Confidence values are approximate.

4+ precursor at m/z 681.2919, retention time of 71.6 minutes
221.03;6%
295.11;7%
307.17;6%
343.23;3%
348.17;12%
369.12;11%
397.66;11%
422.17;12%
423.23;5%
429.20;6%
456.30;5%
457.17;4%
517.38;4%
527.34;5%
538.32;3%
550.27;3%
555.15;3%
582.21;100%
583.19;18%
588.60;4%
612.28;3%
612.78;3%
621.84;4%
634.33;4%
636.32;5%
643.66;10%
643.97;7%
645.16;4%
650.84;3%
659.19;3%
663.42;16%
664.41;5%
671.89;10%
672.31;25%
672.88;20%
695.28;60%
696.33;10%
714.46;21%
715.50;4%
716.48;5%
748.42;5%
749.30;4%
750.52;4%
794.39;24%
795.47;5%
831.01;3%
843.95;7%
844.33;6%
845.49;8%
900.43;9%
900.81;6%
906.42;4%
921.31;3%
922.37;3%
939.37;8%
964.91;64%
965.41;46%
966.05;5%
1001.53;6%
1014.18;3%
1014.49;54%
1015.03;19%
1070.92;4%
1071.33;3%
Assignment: FGAGKEEEVQEDHDDLEVLC[Carbamidomethyl]DC[Carbamidomethyl]K (high)
Modifications: carbamidomethylation on C20 and carbamidomethylation on C22 | Elemental formula: C112H172N30O45S2 | Precursor error: -5.5 ppm | Intensity explained: 56% | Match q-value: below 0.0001 | Protein match: ABC transporter domain-containing protein (AB1Y20_005507, A0AB34J6F6) | Location: 387-409 | Protein's organism: Prymnesium parvum | Precursor neutral mass: 2721.138 Da
Explained peaks:
307.17,y2
348.17,y5^2+
397.66,y6^2+
422.17,y3
582.21,y4
583.19,y4 13C
643.66,b17^3+
695.28,y5
696.33,y5 13C
714.46,b19^3+
794.39,y6
795.47,y6 13C
843.95,b15^2+
900.43,b16^2+
906.42,y7-17
964.91,b17^2+
1014.49,b18^2+

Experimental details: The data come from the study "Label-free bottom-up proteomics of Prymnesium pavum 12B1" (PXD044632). The sample was prepared from Prymnesium parvum. Conditions of this sample: strain: 12B1; material: lyophilized cell pellet; extract: tryptic peptides (urea/SDS lysate). Peptides were produced with trypsin as the protease. Fragmentation was carried out by CID, with Orbitrap Fusion as the instrument. MS2 resolution: low (0.5 m/z tolerance).